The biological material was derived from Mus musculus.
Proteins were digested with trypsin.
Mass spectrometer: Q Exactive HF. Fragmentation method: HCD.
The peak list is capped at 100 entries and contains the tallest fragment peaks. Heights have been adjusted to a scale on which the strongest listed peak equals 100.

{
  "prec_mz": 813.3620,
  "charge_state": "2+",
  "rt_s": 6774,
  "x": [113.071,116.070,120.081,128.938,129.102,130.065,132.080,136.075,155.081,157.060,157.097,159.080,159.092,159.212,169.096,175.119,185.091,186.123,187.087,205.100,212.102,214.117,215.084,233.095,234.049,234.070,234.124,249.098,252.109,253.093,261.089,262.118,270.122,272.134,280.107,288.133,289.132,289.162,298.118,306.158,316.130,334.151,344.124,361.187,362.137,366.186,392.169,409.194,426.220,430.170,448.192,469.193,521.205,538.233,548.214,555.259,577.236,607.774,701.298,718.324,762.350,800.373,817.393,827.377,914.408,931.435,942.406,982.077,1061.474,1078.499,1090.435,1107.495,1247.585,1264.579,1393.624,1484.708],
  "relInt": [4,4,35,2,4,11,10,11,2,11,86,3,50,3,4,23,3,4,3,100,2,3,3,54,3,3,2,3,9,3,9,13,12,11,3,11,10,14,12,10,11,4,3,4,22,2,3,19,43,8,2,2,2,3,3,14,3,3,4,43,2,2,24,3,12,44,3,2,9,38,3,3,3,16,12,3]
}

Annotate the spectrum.
175.119 y1 | 289.162 y2 | 426.220 y3 | 555.259 y4 | 718.324 y5 | 817.393 y6 | 931.435 y7 | 1078.499 y8 | 1264.579 y9 | 1393.624 y10 | 233.095 b2 | 362.137 b3 | 548.214 b4 | 272.134 y2-NH3 | 538.233 y4-NH3 | 701.298 y5-NH3 | 800.373 y6-NH3 | 914.408 y7-NH3 | 1061.474 y8-NH3 | 215.084 b2-H2O | 344.124 b3-H2O | 205.100 a2 | 186.123 int(NV-CO) | 214.117 int(NV) | 234.124 int(FN-CO) | 252.109 int(HN) | 261.089 int(ME) | 262.118 int(FN) | 288.133 int(EW-CO) | 298.118 int(EW-H2O) | 306.158 int(WF-CO) | 316.130 int(EW) | 334.151 int(WF) | 361.187 int(FNV) | 430.170 int(YEH) | 577.236 int(EWFN) | 120.081 imm. F | 136.075 imm. Y | 159.092 imm. W

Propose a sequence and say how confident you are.
TMEWFNVYEHNR
Confidence in the match: secure
Other possibilities: -